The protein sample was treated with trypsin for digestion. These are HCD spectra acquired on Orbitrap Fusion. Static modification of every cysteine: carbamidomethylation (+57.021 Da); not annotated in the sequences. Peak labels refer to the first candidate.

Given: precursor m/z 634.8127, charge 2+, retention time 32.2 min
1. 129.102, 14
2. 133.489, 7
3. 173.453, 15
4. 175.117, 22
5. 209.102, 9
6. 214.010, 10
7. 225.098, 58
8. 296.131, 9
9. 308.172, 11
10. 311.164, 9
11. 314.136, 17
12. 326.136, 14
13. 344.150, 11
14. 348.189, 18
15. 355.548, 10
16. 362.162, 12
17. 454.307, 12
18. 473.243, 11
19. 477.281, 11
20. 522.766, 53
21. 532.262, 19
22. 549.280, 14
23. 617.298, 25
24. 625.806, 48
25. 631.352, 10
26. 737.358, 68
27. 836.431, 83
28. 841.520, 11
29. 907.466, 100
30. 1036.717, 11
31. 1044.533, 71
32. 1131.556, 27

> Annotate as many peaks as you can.
y1 +R 175.117 | y5 549.280 | y7 +ST 737.358 | y8 +V 836.431 | y9 +A 907.466 | y10 +H 1044.533 | y10++ 522.766 | y11 +S 1131.556 | b2 +HS 225.098 | b3 +H 362.162 | b5 +AV 532.262 | b3-H2O 344.150 | precursor-H2O++ 625.806 | int. HA 209.102 | int. HAV 308.172

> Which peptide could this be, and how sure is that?
HSHAVSTAAMTR
Conf.: 0.99
Lower-ranked matches: -

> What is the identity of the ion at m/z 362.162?
You are looking at b3 at m/z 362.162, which corresponds to the first 3 residues (HSH), charge 1+.

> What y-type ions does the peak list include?
y1, y5, y7, y8, y9, y10 and y11.

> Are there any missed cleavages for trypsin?
Zero missed sites.